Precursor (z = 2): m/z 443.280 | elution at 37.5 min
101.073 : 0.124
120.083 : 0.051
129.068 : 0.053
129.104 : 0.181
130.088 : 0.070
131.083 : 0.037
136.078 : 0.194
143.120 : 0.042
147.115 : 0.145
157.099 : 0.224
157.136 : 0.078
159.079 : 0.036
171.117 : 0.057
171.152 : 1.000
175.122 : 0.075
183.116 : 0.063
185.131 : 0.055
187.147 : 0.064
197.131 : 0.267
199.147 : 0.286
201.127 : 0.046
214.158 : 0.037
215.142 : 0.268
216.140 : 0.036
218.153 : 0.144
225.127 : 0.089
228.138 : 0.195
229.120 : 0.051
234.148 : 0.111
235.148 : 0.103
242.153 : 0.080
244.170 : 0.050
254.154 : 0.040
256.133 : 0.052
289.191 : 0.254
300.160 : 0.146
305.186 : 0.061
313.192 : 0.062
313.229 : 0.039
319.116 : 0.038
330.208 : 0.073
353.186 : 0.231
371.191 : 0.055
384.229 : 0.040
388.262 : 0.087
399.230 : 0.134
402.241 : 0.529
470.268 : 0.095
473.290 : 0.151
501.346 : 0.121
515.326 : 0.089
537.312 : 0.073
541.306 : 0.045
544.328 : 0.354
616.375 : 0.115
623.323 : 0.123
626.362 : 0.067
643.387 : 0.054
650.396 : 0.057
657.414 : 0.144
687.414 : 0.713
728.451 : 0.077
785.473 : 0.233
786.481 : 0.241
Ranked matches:
#1 VVADLVAAK: 0.99
Mods: none
Backbone bonds with an ion: 8 of 8
Measured neutral mass: 884.545 Da
Ion assignments:
101.073 : 0.124 unassigned
120.083 : 0.051 unassigned
129.068 : 0.053 unassigned
129.104 : 0.181 y1-H2O
130.088 : 0.070 y1-NH3
131.083 : 0.037 unassigned
136.078 : 0.194 unassigned
143.120 : 0.042 unassigned
147.115 : 0.145 y1
157.099 : 0.224 unassigned
157.136 : 0.078 unassigned
159.079 : 0.036 unassigned
171.117 : 0.057 unassigned
171.152 : 1.000 a2
175.122 : 0.075 unassigned
183.116 : 0.063 unassigned
185.131 : 0.055 unassigned
187.147 : 0.064 unassigned
197.131 : 0.267 unassigned
199.147 : 0.286 b2
201.127 : 0.046 y2-NH3
214.158 : 0.037 unassigned
215.142 : 0.268 unassigned
216.140 : 0.036 unassigned
218.153 : 0.144 y2
225.127 : 0.089 unassigned
228.138 : 0.195 unassigned
229.120 : 0.051 unassigned
234.148 : 0.111 unassigned
235.148 : 0.103 unassigned
242.153 : 0.080 int VAA
244.170 : 0.050 unassigned
254.154 : 0.040 unassigned
256.133 : 0.052 unassigned
289.191 : 0.254 y3
300.160 : 0.146 int ADL
305.186 : 0.061 unassigned
313.192 : 0.062 unassigned
313.229 : 0.039 unassigned
319.116 : 0.038 unassigned
330.208 : 0.073 unassigned
353.186 : 0.231 unassigned
371.191 : 0.055 unassigned
384.229 : 0.040 unassigned
388.262 : 0.087 y4
399.230 : 0.134 int VADL
402.241 : 0.529 unassigned
470.268 : 0.095 unassigned
473.290 : 0.151 unassigned
501.346 : 0.121 y5
515.326 : 0.089 unassigned
537.312 : 0.073 unassigned
541.306 : 0.045 unassigned
544.328 : 0.354 unassigned
616.375 : 0.115 y6
623.323 : 0.123 unassigned
626.362 : 0.067 unassigned
643.387 : 0.054 unassigned
650.396 : 0.057 b7-H2O
657.414 : 0.144 unassigned
687.414 : 0.713 y7
728.451 : 0.077 unassigned
785.473 : 0.233 unassigned
786.481 : 0.241 y8

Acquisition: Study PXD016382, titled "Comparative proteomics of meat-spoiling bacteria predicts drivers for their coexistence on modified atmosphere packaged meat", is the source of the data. Sample details: material: bacterial cells; medium: meat simulation medium; time: exponential growth phase. Protein cleavage by trypsin. Setup: Q Exactive HF-X, HCD.